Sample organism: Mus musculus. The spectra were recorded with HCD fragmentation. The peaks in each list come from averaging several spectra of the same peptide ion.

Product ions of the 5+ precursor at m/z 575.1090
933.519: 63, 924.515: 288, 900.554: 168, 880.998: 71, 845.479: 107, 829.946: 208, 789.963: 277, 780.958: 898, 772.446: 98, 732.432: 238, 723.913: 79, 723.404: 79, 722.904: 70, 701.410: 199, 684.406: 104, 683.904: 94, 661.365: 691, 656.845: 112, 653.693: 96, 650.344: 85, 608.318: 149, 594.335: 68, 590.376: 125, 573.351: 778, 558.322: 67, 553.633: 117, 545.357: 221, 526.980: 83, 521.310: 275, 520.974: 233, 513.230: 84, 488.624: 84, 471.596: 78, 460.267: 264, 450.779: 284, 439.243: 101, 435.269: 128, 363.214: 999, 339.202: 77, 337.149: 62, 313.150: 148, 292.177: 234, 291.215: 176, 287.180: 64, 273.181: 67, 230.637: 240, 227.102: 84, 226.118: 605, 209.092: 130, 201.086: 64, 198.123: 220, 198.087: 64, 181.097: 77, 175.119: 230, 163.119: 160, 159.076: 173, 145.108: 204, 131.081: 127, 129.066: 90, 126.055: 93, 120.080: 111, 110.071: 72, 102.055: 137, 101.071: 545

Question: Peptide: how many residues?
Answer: 22 residues long.

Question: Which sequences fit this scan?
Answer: (+144.10)-FAPLQPQSAEPPPRPK(+144.10)T(+79.97)PEIFR (confidence 0.99)

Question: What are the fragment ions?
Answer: y1 at 175.119, y3 at 435.269, y5 at 661.365, y12^2 at 829.946, y12^3 at 553.633, b1 at 292.177, b2 at 363.214, b3 at 460.267, b4 at 573.351, b5 at 701.410, y10-H3PO4^2 at 683.904, y11-H3PO4^2 at 732.432, y12-H3PO4^2 at 780.958, y13-H3PO4^2 at 845.479, y14-H3PO4^2 at 880.998, y15-H3PO4^2 at 924.515, a4 at 545.357, SA-CO internal at 131.081, SA internal at 159.076, QP-CO internal at 198.123, AE internal at 201.086, EP-H2O internal at 209.092, QP internal at 226.118, EP internal at 227.102, PQS internal at 313.150, PLQ internal at 339.202, PQSAE internal at 513.230, Q immonium at 101.071, E immonium at 102.055, F immonium at 120.080, whole tag at 145.108, y10-H3PO4^2+i at 684.406

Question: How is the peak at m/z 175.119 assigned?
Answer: The m/z 175.119 peak is y1, meaning the last residue (R), charge 1+.

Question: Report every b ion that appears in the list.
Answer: b1, b2, b3, b4 and b5.

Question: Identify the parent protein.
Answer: Neutrophil cytosol factor 2 (Ncf2, O70145), residues 217 to 238.